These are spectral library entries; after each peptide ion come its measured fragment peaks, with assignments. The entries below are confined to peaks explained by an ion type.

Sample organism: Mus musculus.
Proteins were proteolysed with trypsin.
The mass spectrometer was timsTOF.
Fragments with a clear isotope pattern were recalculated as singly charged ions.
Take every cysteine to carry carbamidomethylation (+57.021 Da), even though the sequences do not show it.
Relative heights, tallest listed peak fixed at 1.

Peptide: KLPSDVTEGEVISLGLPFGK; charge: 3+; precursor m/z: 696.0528
(147.113,0.07) y1
(204.134,0.19) y2
(225.160,0.11) b2-NH3
(242.186,0.08) b2
(258.144,0.06) internal SLG
(286.140,0.06) internal GEV
(351.203,0.08) y3
(430.247,0.07) y4-H2O
(448.256,1.00) y4
(561.341,0.10) y5
(618.362,0.56) y6
(731.448,0.18) y7
(818.484,0.38) y8
(870.458,0.06) b8
(927.484,0.06) b9
(931.563,0.18) y9
(1056.522,0.57) b10
(1155.589,0.36) b11
ID confidence: confident, 99%

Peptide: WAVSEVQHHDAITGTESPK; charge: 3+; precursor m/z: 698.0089
(147.113,0.27) y1
(159.077,0.10) internal TG
(159.091,0.80) W immonium
(187.108,0.36) internal VS
(217.082,0.10) internal SE
(226.155,0.16) y2-H2O
(230.129,0.58) a2
(244.166,0.61) y2
(258.124,0.87) b2
(316.150,0.12) internal VSE
(331.198,0.26) y3
(357.193,0.11) b3
(544.258,0.14) y5-NH3
(618.306,0.13) y6
(646.813,0.16) y12++
(692.329,0.18) parent-NH3+++
(719.357,0.32) y7
(760.379,0.13) y14++
(832.446,0.11) y8
(903.476,0.13) y9
(909.439,0.11) y17-NH3++
(1018.504,0.30) y10
(1155.568,0.36) y11
(1172.515,0.18) b10-NH3
(1243.557,0.19) b11-NH3
(1292.633,0.13) y12
(1717.824,0.11) y16-H2O
(1735.824,0.97) y16
(1834.890,1.00) y17
(1905.929,0.59) y18
ID confidence: confident, 99%

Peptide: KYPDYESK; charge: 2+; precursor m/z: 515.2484
(84.045,0.03) E-H2O immonium
(84.081,0.54) K-NH3 immonium
(101.107,0.05) a1
(102.055,0.02) E immonium
(129.102,1.00) y1-H2O
(130.086,0.06) y1-NH3
(136.075,0.12) Y immonium
(147.112,0.14) y1
(216.133,0.01) y2-H2O
(234.144,0.12) y2
(274.154,0.04) b2-H2O
(275.137,0.03) b2-NH3
(292.164,0.06) b2
(345.177,0.02) y3-H2O
(363.187,0.03) y3
(376.148,0.06) internal YPD
(505.191,0.08) internal PDYE
(526.249,0.10) y4
(641.275,0.04) y5
(720.323,0.02) y6-H2O
(738.327,0.42) y6
(779.322,0.03) b6-NH3
(901.388,0.07) y7
ID confidence: confident, 99%